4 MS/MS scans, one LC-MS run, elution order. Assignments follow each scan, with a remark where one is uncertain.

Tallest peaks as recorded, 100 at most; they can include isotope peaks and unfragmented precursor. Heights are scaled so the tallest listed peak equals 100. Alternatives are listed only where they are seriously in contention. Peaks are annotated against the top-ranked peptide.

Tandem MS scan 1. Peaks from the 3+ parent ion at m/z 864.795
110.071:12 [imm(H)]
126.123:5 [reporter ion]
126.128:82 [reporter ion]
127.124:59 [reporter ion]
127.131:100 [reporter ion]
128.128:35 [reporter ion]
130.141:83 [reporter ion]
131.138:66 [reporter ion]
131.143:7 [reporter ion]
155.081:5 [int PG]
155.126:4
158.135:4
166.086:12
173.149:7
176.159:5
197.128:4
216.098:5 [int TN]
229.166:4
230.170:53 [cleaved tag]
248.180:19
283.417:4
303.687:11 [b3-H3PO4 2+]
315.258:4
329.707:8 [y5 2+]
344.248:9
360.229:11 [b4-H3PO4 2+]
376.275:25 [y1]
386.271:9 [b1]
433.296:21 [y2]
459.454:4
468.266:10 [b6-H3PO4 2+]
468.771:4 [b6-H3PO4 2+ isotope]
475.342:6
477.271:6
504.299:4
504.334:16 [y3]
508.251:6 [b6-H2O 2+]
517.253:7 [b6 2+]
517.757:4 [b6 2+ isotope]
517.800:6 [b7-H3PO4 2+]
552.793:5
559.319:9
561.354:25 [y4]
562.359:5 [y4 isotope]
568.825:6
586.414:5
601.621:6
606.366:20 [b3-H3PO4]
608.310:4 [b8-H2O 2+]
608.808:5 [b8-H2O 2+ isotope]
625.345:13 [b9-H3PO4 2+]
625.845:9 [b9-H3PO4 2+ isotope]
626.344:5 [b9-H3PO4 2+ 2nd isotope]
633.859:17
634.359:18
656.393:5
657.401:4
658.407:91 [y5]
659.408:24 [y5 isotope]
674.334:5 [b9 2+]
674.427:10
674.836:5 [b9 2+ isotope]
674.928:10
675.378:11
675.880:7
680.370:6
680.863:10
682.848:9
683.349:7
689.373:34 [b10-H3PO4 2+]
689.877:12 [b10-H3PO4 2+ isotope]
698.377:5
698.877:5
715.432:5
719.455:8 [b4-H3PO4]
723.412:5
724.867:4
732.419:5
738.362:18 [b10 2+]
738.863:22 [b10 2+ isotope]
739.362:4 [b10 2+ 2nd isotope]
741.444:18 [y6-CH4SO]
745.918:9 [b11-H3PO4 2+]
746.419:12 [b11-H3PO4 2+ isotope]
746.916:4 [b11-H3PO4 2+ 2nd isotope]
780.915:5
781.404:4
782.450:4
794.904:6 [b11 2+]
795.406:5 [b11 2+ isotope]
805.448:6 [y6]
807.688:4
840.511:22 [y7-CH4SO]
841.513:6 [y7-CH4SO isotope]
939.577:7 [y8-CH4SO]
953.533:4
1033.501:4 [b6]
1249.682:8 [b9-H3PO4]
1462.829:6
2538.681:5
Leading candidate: [TMT6plex]-RHT[Phospho]LSEVTNQLVVM[Oxidation]PGAGK[TMT6plex] isolated at M+1 (99%)

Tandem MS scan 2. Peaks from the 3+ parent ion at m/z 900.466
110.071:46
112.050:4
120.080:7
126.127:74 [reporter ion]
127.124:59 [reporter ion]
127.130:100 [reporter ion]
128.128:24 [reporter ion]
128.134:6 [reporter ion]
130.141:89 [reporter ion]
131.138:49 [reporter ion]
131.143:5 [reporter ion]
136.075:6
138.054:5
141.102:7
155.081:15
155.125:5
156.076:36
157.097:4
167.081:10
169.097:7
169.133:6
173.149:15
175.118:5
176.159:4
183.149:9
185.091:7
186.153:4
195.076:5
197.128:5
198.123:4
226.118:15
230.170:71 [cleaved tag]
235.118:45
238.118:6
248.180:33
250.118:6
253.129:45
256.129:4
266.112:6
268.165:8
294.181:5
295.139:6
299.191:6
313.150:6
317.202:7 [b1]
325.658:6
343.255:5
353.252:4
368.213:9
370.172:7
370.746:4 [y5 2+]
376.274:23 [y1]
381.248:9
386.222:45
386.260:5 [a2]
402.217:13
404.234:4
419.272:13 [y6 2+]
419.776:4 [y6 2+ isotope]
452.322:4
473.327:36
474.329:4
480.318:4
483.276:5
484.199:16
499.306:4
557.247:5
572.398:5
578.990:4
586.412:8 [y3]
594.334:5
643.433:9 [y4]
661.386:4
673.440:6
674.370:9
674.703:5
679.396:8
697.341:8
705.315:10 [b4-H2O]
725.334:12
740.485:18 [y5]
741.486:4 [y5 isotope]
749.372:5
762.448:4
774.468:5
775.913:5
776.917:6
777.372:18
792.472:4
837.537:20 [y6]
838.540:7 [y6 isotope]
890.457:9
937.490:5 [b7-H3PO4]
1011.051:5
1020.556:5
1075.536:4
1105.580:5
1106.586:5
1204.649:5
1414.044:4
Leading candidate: [TMT6plex]-SPQT[Phospho]PSQM[Oxidation]VPLPSANPPGPLK[TMT6plex] isolated at M+2 (45%); alternatively [TMT6plex]-S[Phospho]PQTPSQM[Oxidation]VPLPSANPPGPLK[TMT6plex] isolated at M+2 (15%); alternatively [TMT6plex]-SPQTPS[Phospho]QM[Oxidation]VPLPSAN[Deamidated]PPGPLK[TMT6plex] isolated at M+1 (5%)

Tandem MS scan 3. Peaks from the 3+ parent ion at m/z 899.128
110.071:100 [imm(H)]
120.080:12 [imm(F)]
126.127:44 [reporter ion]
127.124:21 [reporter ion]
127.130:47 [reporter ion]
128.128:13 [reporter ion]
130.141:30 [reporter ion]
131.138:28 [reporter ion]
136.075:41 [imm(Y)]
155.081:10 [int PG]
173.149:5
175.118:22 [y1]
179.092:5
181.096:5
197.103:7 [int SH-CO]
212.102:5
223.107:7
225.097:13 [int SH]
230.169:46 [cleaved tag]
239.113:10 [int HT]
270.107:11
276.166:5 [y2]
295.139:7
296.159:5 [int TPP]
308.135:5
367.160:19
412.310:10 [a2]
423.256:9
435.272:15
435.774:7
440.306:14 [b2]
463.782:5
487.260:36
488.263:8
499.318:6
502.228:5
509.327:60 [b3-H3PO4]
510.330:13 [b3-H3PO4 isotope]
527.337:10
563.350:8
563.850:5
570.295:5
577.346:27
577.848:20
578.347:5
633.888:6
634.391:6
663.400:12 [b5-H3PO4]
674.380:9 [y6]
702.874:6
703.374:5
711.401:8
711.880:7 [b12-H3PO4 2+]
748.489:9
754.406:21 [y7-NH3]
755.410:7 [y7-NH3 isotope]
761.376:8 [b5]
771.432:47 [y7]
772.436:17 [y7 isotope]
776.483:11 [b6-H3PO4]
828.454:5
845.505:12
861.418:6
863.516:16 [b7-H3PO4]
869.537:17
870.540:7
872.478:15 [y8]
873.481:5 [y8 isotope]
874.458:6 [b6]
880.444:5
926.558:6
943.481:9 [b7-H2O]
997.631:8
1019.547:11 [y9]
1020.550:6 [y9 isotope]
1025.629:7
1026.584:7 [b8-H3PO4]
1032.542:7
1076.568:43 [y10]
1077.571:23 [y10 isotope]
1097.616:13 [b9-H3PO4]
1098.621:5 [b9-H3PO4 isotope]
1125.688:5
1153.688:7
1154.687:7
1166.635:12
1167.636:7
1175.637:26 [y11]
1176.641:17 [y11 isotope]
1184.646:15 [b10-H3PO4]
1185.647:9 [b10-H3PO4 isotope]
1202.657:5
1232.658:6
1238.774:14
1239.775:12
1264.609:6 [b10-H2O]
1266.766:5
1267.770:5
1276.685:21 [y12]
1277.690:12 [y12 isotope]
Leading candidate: [TMT6plex]-PIS[Phospho]PGLSYASHTVGFTPPTSLTR (99%)

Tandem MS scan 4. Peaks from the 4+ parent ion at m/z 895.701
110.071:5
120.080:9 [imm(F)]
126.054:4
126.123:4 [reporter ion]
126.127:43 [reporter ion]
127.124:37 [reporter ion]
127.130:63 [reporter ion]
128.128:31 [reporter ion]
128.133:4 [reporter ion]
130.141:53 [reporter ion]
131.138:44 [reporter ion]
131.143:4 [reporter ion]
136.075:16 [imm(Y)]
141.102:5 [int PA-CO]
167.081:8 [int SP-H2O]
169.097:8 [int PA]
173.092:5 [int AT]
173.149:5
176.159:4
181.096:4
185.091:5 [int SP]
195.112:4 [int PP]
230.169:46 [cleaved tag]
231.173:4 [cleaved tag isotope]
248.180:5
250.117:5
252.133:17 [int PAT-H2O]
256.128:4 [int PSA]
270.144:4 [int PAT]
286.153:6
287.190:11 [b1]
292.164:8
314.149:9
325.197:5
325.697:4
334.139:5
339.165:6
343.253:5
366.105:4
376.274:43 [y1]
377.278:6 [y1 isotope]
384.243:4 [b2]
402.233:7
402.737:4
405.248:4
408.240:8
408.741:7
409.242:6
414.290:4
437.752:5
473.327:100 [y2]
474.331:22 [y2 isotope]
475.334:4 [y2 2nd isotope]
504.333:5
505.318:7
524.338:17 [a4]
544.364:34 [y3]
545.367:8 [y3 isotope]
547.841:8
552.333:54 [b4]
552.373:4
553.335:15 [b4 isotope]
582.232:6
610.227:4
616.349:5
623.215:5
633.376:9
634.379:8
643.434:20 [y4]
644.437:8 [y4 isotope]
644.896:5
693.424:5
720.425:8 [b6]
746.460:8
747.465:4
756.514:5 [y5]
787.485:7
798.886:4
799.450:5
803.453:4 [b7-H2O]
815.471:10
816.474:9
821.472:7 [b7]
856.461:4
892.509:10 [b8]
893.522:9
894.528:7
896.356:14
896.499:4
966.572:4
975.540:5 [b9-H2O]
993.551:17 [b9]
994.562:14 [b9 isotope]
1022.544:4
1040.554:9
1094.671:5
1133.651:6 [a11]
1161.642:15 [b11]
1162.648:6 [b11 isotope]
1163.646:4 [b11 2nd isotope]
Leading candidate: [TMT6plex]-GPPAPATATPAPTSPFPSATAGSMTY[Phospho]SLVAPK[TMT6plex] (35%); alternatively [TMT6plex]-GPPAPATATPAPTS[Phospho]PFPSATAGSMTYSLVAPK[TMT6plex] (25%); alternatively [TMT6plex]-GPPAPATATPAPTSPFPSATAGSMTYS[Phospho]LVAPK[TMT6plex] (10%); alternatively [TMT6plex]-GPPAPATATPAPTSPFPSATAGSMT[Phospho]YSLVAPK[TMT6plex] (5%)

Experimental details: Organism of origin: Homo sapiens. The study asks how pancreatic cancer cells adapt to pharmacologic inhibition of the amino acid transporter LAT1. MIA PaCa-2 cells were treated with the LAT1 inhibitor JPH203, and a second experiment combined it with the AKT inhibitor MK-2206. Each experiment is one TMT-multiplexed set: the phosphoproteomics set was enriched by IMAC and run as several fractions, and the combination set was run as two runs. Protease used: trypsin. The instrument in this experiment was Q Exactive.